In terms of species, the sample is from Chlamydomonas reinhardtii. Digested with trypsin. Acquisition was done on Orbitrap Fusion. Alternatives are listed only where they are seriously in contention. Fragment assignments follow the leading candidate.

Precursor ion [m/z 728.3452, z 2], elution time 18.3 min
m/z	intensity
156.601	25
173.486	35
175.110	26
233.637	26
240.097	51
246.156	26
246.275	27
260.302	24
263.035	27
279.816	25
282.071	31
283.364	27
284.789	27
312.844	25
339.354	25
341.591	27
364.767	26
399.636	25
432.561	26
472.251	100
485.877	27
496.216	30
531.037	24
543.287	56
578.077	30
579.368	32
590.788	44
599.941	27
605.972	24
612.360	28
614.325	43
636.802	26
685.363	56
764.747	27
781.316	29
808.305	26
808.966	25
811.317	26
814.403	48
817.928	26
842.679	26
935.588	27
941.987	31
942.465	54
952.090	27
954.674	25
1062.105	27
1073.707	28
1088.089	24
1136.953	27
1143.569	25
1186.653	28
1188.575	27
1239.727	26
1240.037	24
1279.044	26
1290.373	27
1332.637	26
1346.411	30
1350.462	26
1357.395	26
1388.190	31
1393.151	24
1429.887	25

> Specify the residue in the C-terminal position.
Arginine [R].

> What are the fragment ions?
472.251	y(4)
543.287	y(5)
685.363	y(7)
942.465	y(9)
240.097	b(2)-H2O
814.403	y(8)
590.788	y(11)-H2O++
614.325	y(6)
496.216	b(4)-H2O
246.156	y(2)

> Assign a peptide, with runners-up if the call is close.
EQQQQEAAAPEAR (very high)

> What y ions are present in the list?
y2, y4, y5, y6, y7, y8 and y9.

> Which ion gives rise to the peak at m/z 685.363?
The signal at m/z 685.363 is annotated y(7): the last 7 residues (AAAPEAR), charge 1+.

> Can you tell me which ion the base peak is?
The signal at m/z 472.251 is annotated y(4): the last 4 residues (PEAR), charge 1+.